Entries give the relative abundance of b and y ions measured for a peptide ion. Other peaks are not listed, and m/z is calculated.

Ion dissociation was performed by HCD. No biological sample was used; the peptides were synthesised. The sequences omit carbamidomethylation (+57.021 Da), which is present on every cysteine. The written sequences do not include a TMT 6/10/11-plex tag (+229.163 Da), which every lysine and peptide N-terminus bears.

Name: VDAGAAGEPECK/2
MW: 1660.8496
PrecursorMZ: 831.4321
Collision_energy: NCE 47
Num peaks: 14
329.239 350 b1
376.276 220 y1
444.266 999 b2
515.303 180 b3
536.306 200 y2
572.324 350 b4
643.361 230 b5
665.349 40 y3
714.398 100 b6
762.402 230 y4
771.420 110 b7
900.462 50 b8
948.466 20 y6
1019.503 10 y7

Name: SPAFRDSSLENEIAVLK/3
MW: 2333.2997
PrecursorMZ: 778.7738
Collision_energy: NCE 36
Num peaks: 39
317.202 420 b1
376.276 699 y1
394.734 60 b5^2+
452.248 270 b6^2+
485.292 80 b3
489.360 769 y2
495.764 30 b7^2+
539.280 60 b8^2+
588.428 509 y3
595.822 70 b9^2+
629.384 20 y9^2+
632.361 80 b4
659.465 939 y4
660.343 320 b10^2+
717.365 260 b11^2+
772.549 280 y5
781.886 999 b12^2+
838.428 509 b13^2+
873.947 669 b14^2+
901.592 90 y6
903.489 50 b6
923.481 290 b15^2+
961.033 10 y15^2+
980.023 100 b16^2+
990.521 10 b7
1009.560 350 y16^2+
1015.635 140 y7
1077.553 10 b8
1144.677 60 y8
1190.637 20 b9
1257.762 20 y9
1319.679 50 b10
1344.794 20 y10
1431.826 50 y11
1433.722 40 b11
1562.765 90 b12
1675.849 20 b13
1746.886 30 b14
1845.954 20 b15

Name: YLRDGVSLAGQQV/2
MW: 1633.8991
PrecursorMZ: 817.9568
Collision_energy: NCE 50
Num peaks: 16
118.086 210 y1
246.145 40 y2
393.234 999 b1
467.271 50 b6^2+
506.318 450 b2
510.787 170 b7^2+
567.329 50 b8^2+
602.848 30 b9^2+
631.359 20 b10^2+
662.419 100 b3
759.417 20 b12^2+
777.446 90 b4
834.467 50 b5
933.536 40 b6
1020.568 60 b7
1133.652 20 b8

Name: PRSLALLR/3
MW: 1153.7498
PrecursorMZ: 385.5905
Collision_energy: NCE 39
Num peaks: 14
175.119 999 y1
242.166 240 b2^2+
285.682 70 b3^2+
288.203 230 y2
342.224 90 b4^2+
377.742 380 b5^2+
401.287 270 y3
434.284 230 b6^2+
472.324 529 y4
585.408 140 y5
672.440 170 y6
683.440 40 b4
754.477 160 b5
867.561 50 b6

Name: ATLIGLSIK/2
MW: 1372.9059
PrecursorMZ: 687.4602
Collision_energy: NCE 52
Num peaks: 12
301.207 709 b1
376.276 290 y1
402.255 999 b2
489.360 70 y2
515.339 460 b3
576.392 90 y3
628.423 130 b4
685.445 170 b5
689.476 20 y4
746.497 40 y5
798.529 30 b6
885.561 10 b7